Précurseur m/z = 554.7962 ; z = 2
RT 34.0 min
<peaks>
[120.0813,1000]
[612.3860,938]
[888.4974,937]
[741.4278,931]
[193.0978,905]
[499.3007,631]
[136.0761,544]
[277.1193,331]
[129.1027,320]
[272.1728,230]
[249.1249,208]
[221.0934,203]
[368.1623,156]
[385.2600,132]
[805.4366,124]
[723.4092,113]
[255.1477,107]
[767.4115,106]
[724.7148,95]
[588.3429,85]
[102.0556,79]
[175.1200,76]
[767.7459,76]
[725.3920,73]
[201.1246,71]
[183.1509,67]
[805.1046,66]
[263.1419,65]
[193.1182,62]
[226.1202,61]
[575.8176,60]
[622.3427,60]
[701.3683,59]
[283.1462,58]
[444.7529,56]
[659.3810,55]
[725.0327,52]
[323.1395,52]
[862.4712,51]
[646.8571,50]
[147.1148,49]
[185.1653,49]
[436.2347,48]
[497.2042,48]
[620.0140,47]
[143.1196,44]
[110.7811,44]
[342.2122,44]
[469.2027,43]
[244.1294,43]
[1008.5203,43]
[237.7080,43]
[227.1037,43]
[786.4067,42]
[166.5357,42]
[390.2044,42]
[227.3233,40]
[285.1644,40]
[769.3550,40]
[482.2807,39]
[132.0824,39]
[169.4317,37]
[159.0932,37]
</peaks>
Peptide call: GYFEINLPR (99%)
Formula: C52H77N13O14
Theoretical neutral mass: 1107.5713 Da
Mass error: +5.9 ppm
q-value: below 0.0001
Protein match: S-layer homology domain-containing protein (SAMN02745219_02076, A0A1M6HQC9)
Order not fixed by the main ion series: G1-Y2
Marked peaks: 120.0813 [immonium F] | 612.3860 [y5] | 888.4974 [y7] | 741.4278 [y6] | 193.0978 [a2] | 499.3007 [y4] | 136.0761 [immonium Y] | 277.1193 [FE internal] | 272.1728 [y2] | 249.1249 [FE-CO internal] | 221.0934 [b2] | 368.1623 [b3] | 385.2600 [y3] | 255.1477 [y2-NH3] | 102.0556 [immonium E] | 175.1200 [y1] | 444.7529 [y7++] | 436.2347 [y7-NH3++] | 497.2042 [b4] | 390.2044 [FEI internal]

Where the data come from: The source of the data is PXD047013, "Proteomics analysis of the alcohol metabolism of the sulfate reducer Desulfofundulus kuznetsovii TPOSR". Species of origin: Desulfofundulus sp. TPOSR. Sample details: strain: TPOSR (DSM 110707); genome: GCF_011393055.1; material: cells; treatment: lactate (20 mM) as electron donor; time: mid-exponential phase. Enzyme: trypsin. Recorded with HCD fragmentation (instrument: Orbitrap Exploris 480).